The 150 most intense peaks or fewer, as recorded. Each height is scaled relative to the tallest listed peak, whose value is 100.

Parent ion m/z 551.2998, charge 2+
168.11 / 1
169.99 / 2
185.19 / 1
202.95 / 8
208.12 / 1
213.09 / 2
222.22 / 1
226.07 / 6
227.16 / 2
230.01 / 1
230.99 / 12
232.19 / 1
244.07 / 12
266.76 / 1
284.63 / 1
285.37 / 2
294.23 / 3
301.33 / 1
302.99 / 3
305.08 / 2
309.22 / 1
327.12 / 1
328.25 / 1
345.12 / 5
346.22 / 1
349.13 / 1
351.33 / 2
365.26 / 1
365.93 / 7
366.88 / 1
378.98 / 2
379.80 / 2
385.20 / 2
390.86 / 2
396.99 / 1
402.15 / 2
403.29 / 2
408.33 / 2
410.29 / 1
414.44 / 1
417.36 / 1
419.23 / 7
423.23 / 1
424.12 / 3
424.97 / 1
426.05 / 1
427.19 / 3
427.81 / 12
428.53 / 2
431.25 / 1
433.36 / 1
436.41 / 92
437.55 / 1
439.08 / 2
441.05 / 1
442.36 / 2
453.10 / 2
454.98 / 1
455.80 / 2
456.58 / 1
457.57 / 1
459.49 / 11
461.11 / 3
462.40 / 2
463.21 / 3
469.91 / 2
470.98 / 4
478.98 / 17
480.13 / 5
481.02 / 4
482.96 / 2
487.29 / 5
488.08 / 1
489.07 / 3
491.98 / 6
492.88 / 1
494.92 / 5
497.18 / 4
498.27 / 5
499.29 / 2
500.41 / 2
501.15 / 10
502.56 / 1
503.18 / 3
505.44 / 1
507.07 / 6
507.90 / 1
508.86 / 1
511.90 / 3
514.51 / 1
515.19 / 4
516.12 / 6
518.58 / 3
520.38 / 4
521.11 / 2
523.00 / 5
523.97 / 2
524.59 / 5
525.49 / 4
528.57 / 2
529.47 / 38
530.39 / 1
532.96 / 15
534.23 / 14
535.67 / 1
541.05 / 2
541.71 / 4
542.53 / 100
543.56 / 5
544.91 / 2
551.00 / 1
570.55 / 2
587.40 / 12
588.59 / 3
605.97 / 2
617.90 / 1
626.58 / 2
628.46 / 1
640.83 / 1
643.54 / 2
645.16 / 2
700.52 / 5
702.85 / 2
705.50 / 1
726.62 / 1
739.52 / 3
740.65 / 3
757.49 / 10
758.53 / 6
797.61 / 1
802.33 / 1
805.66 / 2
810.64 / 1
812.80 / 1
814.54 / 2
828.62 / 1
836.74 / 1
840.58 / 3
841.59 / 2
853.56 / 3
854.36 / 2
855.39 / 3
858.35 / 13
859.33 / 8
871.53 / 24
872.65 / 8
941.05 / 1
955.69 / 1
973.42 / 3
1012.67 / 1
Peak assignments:
244.07  y2 +PK
459.49  y4 +NT
587.40  y5 +K
700.52  y6 +L
871.53  y8 +NG
436.41  y8++
501.15  y9++ +E
230.99  b2 +TE
515.19  b5 +NGL
858.35  b8 +KNT
853.56  y8-H2O
385.20  b4-NH3
497.18  b5-H2O
498.27  b5-NH3
840.58  b8-H2O
757.49  y7 or b7
542.53  precursor-H2O++
499.29  b5-NH3 iso1
588.59  y5 iso1
841.59  b8-H2O iso1
859.33  b8 iso1
872.65  y8 iso1
Possible identities:
  TENGLKNTPK - 0.99
Mods: none
Theoretical neutral mass: 1100.5826 Da
Mass error: +2.2 ppm
Bonds covered: 6 of 9
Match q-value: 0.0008
From protein: Lysine-specific demethylase 3A (Kdm3a, Q6PCM1)
Order not fixed by the main ion series: N3-G4, N7-T8, P9-K10

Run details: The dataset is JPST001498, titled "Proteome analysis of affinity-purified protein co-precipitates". The specimen is from Mus musculus. Retrovirally transduced 3T3-L1 pre-adipocytes; tandem immunoprecipitation with anti-FLAG then anti-human JMJD1A antibodies; eluted proteins analysed by LC-MS/MS on an LTQ Orbitrap Elite with spectrum counting. Sample conditions: strain: 3T3-L1; material: pre-adipocyte cells; treatment: bait: FLAG-tagged human JMJD1A; extract: tandem affinity purification (anti-FLAG then anti-JMJD1A). Peptides were generated by digestion with trypsin. Note that the instrument was LTQ Orbitrap Elite. Fragment masses are of low resolution, good to about 0.5 m/z.